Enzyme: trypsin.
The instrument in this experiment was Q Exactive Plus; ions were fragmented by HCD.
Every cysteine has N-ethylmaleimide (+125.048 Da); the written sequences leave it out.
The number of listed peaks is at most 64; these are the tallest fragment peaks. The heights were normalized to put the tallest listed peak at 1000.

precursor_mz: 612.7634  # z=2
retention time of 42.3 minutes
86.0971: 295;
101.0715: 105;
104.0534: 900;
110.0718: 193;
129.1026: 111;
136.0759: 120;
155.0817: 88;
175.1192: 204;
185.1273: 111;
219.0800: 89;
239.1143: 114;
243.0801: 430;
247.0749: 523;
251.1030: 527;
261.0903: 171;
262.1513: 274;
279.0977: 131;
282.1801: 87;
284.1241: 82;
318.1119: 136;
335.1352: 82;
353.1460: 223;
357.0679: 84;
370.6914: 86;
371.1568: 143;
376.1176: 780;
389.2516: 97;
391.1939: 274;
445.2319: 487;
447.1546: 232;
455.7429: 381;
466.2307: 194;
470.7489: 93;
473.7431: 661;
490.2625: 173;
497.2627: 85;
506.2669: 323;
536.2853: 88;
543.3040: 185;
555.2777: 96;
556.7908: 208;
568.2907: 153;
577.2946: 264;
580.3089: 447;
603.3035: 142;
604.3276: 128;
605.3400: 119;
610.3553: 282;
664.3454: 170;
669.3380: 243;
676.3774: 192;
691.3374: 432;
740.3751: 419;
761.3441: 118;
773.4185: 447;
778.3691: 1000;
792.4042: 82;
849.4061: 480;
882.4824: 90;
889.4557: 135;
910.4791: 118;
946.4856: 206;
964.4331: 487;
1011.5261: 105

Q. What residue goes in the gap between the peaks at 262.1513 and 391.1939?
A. The separation is 129.0426, consistent with glutamate (E) at residue mass 129.0426.

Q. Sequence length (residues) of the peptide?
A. Residues: 11.

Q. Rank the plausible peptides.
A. [Acetyl]-SMDASNSVESR (99%)

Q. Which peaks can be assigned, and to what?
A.
  175.1192 y1
  262.1513 y2
  391.1939 y3
  490.2625 y4
  577.2946 y5
  691.3374 y6
  778.3691 y7
  849.4061 y8
  964.4331 y9
  261.0903 b2
  376.1176 b3
  447.1546 b4
  761.3441 y7-NH3
  243.0801 b2-H2O
  318.1119 internal MDA
  104.0534 immonium M
Likely co-fragmented peptide: DYGPQQM[Oxidation]TLR/2 at m/z 612.79, with b2 279.0977, y3 389.2516, y4 536.2853, y5 664.3454, y6 792.4042, y7 889.4557